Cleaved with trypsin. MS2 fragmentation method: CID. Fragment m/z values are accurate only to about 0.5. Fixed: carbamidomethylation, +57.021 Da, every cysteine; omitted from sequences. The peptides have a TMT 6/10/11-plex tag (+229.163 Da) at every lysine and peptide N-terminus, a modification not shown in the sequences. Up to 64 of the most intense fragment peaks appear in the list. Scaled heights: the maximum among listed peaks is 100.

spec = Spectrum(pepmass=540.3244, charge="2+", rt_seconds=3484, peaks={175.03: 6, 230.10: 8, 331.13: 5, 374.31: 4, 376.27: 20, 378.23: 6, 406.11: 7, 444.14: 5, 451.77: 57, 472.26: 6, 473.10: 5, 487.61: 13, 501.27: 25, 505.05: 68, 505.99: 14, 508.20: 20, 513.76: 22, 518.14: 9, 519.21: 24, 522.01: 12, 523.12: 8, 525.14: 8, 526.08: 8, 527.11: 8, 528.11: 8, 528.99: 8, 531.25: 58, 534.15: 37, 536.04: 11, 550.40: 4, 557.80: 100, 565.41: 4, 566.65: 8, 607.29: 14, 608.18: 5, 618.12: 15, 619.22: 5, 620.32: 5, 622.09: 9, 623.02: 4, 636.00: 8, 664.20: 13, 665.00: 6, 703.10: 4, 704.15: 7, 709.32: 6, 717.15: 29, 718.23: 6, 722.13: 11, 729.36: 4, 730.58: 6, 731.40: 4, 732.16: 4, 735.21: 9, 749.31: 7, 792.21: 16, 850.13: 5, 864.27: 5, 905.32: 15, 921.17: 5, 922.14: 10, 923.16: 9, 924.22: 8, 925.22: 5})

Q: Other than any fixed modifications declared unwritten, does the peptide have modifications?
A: No modification to report.

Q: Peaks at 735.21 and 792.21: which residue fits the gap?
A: Measured gap 57.00 versus residue mass 57.02: a match to glycine (G).

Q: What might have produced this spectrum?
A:
  TLYGAGLR	0.99

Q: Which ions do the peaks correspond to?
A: y1 at 175.03, y7 at 749.31, b1 at 331.13, b2 at 444.14, b3 at 607.29, b4 at 664.20, b5 at 735.21, b6 at 792.21, b7 at 905.32, y6-H2O at 618.12, b5-H2O at 717.15, parent-H2O++ at 531.25, b3 13C at 608.18, b5-H2O 13C at 718.23

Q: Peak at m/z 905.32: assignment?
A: The identity of the m/z 905.32 peak is b7: the first 7 residues (TLYGAGL), charge 1+.